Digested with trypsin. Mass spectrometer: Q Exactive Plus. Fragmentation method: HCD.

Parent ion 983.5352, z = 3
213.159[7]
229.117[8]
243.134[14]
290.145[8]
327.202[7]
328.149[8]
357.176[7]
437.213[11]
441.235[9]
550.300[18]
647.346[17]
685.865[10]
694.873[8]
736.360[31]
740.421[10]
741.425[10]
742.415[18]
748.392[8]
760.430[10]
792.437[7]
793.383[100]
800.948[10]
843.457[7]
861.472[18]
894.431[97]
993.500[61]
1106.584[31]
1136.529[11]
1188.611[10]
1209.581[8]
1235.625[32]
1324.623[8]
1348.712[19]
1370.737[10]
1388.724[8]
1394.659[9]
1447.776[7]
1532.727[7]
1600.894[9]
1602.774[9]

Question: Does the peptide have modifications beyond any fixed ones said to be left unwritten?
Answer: The answer is no.

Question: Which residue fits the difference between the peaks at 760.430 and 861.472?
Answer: Here the gap is 101.042, a match for threonine (T) with its residue mass of 101.048.

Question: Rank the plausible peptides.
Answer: {"LKEIFETPTEISLVLELVTGGELFDR": "98%"}

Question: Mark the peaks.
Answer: 213.159 = internal LV, 243.134 = internal EI, 290.145 = y2, 328.149 = internal ETP, 357.176 = internal GGEL, 437.213 = y3, 441.235 = internal PTEI, 550.300 = y4, 685.865 = b12-H2O^2, 694.873 = b12^2, 736.360 = y6, 742.415 = b6-H2O, 760.430 = b6, 792.437 = b14-NH3^2, 793.383 = y7, 800.948 = b14^2, 843.457 = b7-H2O, 861.472 = b7, 894.431 = y8, 993.500 = y9, 1106.584 = y10, 1188.611 = b10, 1235.625 = y11, 1348.712 = y12, 1370.737 = b12-H2O, 1388.724 = b12, 1447.776 = y13, 1600.894 = b14

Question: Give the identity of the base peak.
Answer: For m/z 793.383, the assignment is y7: the last 7 residues (GGELFDR), charge 1+.

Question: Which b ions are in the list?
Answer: b6, b7, b10, b12 and b14.